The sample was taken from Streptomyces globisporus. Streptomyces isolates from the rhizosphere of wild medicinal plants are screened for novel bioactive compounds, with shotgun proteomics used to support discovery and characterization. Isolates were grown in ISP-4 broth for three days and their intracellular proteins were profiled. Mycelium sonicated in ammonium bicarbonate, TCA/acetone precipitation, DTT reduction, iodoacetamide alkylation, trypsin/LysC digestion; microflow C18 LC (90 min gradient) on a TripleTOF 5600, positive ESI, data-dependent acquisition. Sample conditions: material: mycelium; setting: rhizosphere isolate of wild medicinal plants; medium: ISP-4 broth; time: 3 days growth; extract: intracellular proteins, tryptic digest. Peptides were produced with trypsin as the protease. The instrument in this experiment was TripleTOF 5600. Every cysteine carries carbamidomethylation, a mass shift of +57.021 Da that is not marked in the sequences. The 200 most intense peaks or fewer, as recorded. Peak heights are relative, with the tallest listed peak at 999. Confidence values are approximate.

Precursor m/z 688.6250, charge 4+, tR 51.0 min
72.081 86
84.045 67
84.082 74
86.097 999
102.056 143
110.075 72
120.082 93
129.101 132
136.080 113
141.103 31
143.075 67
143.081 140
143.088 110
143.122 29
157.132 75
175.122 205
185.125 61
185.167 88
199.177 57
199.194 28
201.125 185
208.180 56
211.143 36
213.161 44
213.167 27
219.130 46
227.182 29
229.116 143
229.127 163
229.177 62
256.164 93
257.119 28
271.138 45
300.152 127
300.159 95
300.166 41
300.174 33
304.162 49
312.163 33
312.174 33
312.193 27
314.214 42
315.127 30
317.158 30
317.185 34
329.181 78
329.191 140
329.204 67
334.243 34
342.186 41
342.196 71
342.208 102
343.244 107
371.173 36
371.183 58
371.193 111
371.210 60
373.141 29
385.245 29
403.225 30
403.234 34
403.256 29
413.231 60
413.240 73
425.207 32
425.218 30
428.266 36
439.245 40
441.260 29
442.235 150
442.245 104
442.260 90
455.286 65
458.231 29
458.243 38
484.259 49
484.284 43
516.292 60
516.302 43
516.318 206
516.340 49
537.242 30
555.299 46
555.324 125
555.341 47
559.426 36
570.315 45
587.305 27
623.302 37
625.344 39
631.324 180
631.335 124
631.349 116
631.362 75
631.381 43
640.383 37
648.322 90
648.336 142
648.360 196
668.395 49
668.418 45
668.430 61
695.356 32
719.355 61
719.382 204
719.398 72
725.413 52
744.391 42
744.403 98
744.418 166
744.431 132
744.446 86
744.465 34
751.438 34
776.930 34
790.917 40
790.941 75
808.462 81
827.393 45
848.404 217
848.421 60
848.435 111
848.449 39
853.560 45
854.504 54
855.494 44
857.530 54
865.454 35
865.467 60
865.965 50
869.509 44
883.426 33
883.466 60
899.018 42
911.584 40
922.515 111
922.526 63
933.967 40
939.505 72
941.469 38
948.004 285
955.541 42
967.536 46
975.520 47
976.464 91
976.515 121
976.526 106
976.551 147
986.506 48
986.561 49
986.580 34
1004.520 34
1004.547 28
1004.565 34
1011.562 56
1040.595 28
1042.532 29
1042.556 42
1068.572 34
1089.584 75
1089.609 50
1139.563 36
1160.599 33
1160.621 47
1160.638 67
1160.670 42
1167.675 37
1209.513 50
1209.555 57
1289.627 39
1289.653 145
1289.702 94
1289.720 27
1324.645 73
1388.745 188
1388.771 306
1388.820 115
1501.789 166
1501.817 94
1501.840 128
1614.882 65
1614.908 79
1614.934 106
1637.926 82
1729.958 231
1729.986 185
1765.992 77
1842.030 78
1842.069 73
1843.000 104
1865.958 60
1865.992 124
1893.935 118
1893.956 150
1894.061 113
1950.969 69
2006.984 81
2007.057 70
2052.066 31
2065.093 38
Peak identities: 175.122 is y1 +R, 304.162 is y2 +E, 403.234 is y3 +V, 516.318 is y4 +L, 631.335 is y5 +D, 744.431 is y6 +L, 857.530 is y7 +L, 986.561 is y8 +E, 899.018 is y15^2, 1042.556 is y18^2 +GET, 442.245 is b4, 555.324 is b5 +L, 668.418 is b6 +L, 955.541 is b9 +GET, 1167.675 is b11 +LV, 790.941 is b14^2 +RQE, 1637.926 is b15 +G, 1765.992 is b16 +Q, 883.466 is b16^2, 948.004 is b17^2 +E, 1004.547 is b18^2 +L, 1289.702 is y23-17^2, 425.218 is b4-17, 939.505 is b17-17^2, 300.159 is LGE internal, 371.193 is QEL internal, 413.240 is LLGE internal, 455.286 is LLDL internal, 72.081 is imm. V, 84.045 is imm. E-18, 86.097 is imm. L/I, 102.056 is imm. E
Best hit: RLGDLLGETLVRQEGQELLDLVER
Confidence: 0.90
Mods: none | Chemical formula: C118H203N35O40 | Precursor mass error: -7.9 ppm | Bonds covered: 15 of 23 | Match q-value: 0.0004 | Protein match: Phosphoenolpyruvate carboxylase (ppc, A0A927BHP2) | Residues the ladder does not order: R1-D4, G7-T9, L10-V11, R12-E14